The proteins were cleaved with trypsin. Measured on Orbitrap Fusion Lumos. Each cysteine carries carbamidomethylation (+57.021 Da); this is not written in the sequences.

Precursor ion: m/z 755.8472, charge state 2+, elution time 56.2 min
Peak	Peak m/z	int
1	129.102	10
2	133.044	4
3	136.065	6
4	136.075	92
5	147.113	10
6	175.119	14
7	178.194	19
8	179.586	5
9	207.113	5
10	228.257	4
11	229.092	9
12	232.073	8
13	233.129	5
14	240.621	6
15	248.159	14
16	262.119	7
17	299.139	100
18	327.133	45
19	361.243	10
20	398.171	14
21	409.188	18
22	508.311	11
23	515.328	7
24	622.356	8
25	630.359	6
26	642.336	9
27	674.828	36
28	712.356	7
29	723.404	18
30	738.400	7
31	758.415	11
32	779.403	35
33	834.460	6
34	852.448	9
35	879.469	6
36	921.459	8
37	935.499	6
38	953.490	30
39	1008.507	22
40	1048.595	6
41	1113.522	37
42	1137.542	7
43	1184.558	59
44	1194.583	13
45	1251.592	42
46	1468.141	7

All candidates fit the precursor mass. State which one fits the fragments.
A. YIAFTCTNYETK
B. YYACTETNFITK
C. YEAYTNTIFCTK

Answer: B

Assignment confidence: 99%
Ion assignments:
129.102: y1-H2O
133.044: imm C(cam)
136.075: imm Y
147.113: y1
232.073: int. AC
248.159: y2
262.119: int. NF
299.139: a2
327.133: b2
361.243: y3
398.171: b3
508.311: y4
622.356: y5
723.404: y6
852.448: y7
953.490: y8
1113.522: y9
1184.558: y10